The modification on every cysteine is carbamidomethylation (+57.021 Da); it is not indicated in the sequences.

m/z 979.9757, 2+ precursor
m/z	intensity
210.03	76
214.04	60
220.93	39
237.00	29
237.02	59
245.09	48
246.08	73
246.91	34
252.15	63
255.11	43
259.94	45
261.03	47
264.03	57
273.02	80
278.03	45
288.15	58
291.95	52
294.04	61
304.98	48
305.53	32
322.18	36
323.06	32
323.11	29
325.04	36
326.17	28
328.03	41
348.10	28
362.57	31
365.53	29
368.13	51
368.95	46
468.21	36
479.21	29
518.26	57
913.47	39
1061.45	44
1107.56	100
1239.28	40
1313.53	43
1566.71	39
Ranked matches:
1. TSVSEAQNTQPQVANADAK - about even
Neutral mass: 1957.937 Da
Annotation:
288.15 b3+
518.26 y5+
913.47 y9+

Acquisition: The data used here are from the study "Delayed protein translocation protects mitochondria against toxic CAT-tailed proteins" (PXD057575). The sample analysed here came from Saccharomyces cerevisiae. Conditions of this sample: material: cells; treatment: GFP-Trap pull-down of NS-mtGFP; medium: SLac-Ura with 0.5% galactose; time: 20 h growth; extract: on-bead tryptic digest. The digest was prepared with trypsin. The measurements were made on impact II. Charge deconvolution was applied to those fragments whose charge was readable.